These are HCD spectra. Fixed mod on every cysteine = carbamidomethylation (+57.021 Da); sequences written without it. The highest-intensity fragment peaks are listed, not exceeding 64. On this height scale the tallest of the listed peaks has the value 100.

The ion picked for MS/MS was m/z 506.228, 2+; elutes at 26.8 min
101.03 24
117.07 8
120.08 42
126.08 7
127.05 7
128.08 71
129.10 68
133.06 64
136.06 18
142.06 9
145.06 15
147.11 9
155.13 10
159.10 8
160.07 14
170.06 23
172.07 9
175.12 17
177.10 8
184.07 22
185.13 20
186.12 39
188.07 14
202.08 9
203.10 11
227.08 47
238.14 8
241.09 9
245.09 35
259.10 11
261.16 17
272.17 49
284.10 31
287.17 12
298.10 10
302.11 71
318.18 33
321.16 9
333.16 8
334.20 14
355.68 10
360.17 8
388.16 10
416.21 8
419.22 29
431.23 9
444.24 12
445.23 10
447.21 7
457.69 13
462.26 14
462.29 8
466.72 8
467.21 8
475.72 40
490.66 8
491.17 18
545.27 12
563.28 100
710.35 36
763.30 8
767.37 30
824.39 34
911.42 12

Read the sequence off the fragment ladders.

With a charge of 2+, the precursor at m/z 506.228 amounts to 1010.441 Da as a neutral molecule.

Reading the y ions from the C-terminus, with water plus a proton (19.018) as the start:
y1 133.06: +114.04 = N
y2 261.16: +128.10 = K
y3 318.18: +57.02 = G
y4 419.22: +101.04 = T
y6 563.28: +144.06 = a gap consistent with G + S
y7 710.35: +147.07 = F
y8 767.37: +57.02 = G
y9 824.39: +57.02 = G
y10 911.42: +87.03 = S
What is left from the last y ion to MH+: 100.03 = G with the terminal +43.01

b series read N-terminus first; origin at a proton (1.007):
b1 101.03: +100.02 = G with the terminal +43.01
b2 188.07: +87.04 = S
b3 245.09: +57.02 = G
b4 302.11: +57.02 = G

Partial sequence: [+43.0058]-GSGGF(144.06 Da)TGKN.

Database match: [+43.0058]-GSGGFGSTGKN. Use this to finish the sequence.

GS weighs 144.053, for the gap of 144.06.
Whole peptide: calculated 1010.442 Da, measured 1010.441.

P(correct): 99%
Matched peaks:
y6: 563.28
b4: 302.11
y1: 133.06
b3-H2O: 227.08
F immonium: 120.08
internal-GK: 186.12
y7: 710.35
b3: 245.09
y9: 824.39
y3: 318.18
b4-H2O: 284.10
y8: 767.37
y4: 419.22
b1: 101.03
b2-H2O: 170.06
internal-SGG-H2O: 184.07
y2: 261.16
internal-SG: 145.06
b2: 188.07
a2: 160.07
y10: 911.42
internal-TGK: 287.17
y6-H2O: 545.27
y7++: 355.68
internal-SGG: 202.08
internal-SG-CO: 117.07
internal-SG-H2O: 127.05
y10-H2O++: 447.21